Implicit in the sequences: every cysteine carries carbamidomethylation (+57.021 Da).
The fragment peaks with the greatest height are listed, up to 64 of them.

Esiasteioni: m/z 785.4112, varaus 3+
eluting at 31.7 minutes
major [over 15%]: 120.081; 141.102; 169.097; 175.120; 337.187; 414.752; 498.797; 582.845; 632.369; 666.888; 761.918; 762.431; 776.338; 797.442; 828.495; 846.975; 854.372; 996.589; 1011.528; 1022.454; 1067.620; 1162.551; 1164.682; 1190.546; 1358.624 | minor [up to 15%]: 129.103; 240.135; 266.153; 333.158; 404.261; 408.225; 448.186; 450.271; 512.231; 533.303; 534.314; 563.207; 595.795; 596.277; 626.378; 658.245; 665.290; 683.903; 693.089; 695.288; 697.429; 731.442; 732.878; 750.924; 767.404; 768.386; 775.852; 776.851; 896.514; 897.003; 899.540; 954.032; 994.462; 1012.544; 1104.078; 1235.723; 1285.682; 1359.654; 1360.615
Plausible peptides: unassigned

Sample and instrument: Digestion of the proteins employed trypsin. The peptide ions were fragmented by HCD; the mass spectrometer was LTQ Orbitrap Elite.